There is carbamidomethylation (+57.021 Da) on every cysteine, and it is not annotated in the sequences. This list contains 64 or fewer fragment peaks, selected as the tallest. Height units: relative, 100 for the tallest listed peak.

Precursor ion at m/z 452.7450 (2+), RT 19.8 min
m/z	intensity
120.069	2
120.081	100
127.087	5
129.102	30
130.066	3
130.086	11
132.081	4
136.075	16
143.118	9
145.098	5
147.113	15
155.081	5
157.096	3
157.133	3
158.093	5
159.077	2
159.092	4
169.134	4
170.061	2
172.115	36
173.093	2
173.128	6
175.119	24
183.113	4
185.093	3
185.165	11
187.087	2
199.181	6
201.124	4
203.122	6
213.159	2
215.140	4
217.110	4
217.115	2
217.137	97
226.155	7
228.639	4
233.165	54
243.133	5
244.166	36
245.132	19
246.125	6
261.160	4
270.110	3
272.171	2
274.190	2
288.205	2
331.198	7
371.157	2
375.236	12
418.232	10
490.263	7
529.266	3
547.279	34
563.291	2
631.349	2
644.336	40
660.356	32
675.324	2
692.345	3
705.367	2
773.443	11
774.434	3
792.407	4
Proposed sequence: MLLESSPK
Estimated confidence: confident
Could also be: -
Modified residues: none | Chemical formula: C39H69N9O13S | Error: +2.1 ppm | Intensity explained: 41% | Cleavages seen: 7 of 7 | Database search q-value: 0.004 | Order not shown by the fragments: none
Assigned peaks: 129.102 is y1-H2O+; 130.086 is y1-NH3+; 147.113 is y1+; 217.137 is a2+; 226.155 is y2-H2O+; 244.166 is y2+; 245.132 is b2+; 331.198 is y3+; 418.232 is y4+; 529.266 is y5-H2O+; 547.279 is y5+; 660.356 is y6+; 773.443 is y7+

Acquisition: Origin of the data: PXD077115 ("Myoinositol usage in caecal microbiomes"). Species of origin: Gallus gallus. Culture cell pellets washed in PBS, lysed in SDS buffer, SDS-PAGE with in-gel trypsin digestion, C18 stage-tip cleanup; label-free LC-MS/MS on Orbitrap; protein-SIP analysis with Sipros4. Sample details: material: enrichment culture cell pellet from caecal digesta; treatment: 13C-labelled myo-inositol, 1 mM; dose: 1 mM; time: 8 hour incubation; medium: anaerobic minimal medium, 39 °C. The peptides come from proteins digested with trypsin. Mass spectrometer: Q Exactive HF. Fragmentation method: HCD.